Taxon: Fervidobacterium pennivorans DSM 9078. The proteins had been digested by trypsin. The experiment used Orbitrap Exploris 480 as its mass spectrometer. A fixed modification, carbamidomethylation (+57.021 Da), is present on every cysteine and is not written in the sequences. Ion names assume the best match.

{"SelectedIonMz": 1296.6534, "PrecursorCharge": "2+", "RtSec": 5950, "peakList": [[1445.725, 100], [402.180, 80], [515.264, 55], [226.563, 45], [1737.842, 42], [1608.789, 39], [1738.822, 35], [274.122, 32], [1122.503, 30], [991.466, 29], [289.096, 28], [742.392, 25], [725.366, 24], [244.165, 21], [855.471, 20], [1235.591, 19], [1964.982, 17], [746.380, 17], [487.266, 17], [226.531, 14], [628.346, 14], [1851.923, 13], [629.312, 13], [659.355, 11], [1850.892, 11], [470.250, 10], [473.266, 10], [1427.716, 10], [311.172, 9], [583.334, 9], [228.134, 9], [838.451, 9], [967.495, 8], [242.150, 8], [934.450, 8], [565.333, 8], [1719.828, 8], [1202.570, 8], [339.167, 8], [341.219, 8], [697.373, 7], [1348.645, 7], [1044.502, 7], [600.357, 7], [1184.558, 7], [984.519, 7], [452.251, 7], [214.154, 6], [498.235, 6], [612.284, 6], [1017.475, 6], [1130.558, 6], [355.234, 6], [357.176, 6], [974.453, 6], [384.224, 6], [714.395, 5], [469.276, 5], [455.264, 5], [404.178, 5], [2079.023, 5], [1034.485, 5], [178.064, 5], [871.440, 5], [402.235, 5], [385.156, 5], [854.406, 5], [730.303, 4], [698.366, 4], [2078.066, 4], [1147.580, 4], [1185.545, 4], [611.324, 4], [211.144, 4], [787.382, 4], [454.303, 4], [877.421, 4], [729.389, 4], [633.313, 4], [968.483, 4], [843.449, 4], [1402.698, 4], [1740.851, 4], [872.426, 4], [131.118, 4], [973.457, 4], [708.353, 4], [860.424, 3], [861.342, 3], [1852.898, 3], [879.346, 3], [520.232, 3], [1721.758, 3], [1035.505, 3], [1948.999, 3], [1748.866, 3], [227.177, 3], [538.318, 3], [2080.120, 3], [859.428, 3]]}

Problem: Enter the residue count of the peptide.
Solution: Its length is 23 residues.

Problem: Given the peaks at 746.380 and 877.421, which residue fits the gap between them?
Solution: The two peaks differ by 131.041; this matches methionine (M), residue mass 131.040.

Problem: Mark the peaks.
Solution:
mz,ion
211.14,int. PI
214.15,int. QL-CO
227.18,int. LL
228.13,int. LN
242.15,int. QL
244.17,y2+
274.12,b2+
289.10,int. CQ
339.17,int. NIE-H2O
341.22,int. LLN
355.23,int. QLL
357.18,int. NIE
384.22,y4-H2O+
385.16,b3-NH3+
402.18,b3+
402.24,y4+
454.30,int. LLNI
455.26,y5-H2O+
469.28,int. QLLN
473.27,y5+
487.27,a4+
498.24,b4-NH3+
515.26,b4+
600.36,a5+
611.32,b5-NH3+
628.35,b5+
659.36,y6+
714.40,a6+
725.37,b6-NH3+
742.39,b6+
746.38,y7+
838.45,b7-NH3+
855.47,b7+
860.42,y16-H2O++
877.42,y8+
934.45,y9+
967.50,b8-NH3+
973.46,y10-H2O+
974.45,y10-NH3+
984.52,b8+
991.47,y10+
1122.50,y11+
1130.56,b9-NH3+
1147.58,b9+
1235.59,y12+
1427.72,y14-H2O+
1445.73,y14+
1608.79,y15+
1719.83,y16-H2O+
1737.84,y16+
1850.89,y17+
1964.98,y18+
2078.07,y19+

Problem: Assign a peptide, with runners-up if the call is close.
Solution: ICQLLNIEYPIIMGGMSWAGTPK, 99%

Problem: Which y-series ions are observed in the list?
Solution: y2, y4, y5, y6, y7, y8, y9, y10, y11, y12, y14, y15, y16, y17, y18 and y19.

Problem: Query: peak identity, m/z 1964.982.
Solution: m/z 1964.982 = y18+; the last 18 residues (NIEYPIIMGGMSWAGTPK), charge 1+.